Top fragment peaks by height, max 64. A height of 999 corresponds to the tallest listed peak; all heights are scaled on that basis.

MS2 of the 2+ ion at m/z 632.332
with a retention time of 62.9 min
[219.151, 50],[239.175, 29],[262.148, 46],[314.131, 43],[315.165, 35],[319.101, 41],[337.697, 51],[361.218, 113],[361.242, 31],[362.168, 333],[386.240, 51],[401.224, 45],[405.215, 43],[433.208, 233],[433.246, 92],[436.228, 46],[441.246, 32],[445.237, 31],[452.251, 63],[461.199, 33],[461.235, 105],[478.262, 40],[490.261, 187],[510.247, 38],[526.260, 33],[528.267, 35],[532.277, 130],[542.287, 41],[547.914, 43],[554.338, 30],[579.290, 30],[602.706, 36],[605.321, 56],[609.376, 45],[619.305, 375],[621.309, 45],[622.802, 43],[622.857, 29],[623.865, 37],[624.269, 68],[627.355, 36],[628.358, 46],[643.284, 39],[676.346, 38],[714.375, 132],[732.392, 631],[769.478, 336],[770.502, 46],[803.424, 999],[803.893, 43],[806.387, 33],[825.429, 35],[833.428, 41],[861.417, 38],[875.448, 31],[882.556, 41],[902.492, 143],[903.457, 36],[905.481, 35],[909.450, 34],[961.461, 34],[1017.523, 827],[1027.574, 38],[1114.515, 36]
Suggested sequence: VFDVALEEVSR
How sure: high, 99%
Modified residues: none
Elemental formula: C56H90N14O19
Calculated mass: 1262.6507 Da
Cleavages seen: 8 of 10
Organism: Flavobacterium johnsoniae
Observed mass: 1262.649 Da
Fragment assignments:
y2 262.148
y3 361.218
y4 490.261
y5 619.305
y6 732.392
y7 803.424
y8 902.492
y9 1017.523
b3 362.168
b4 461.235
b5 532.277
b8 903.457
y6-H2O 714.375
b6-H2O 627.355
a2 219.151
a4 433.246
a8 875.448
FDVA internal 433.208

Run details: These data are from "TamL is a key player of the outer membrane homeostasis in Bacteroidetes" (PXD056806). The specimen is from Flavobacterium johnsoniae. Conditions of this sample: medium: CYE medium. Protein digestion was performed with trypsin. Note that the instrument was timsTOF Pro.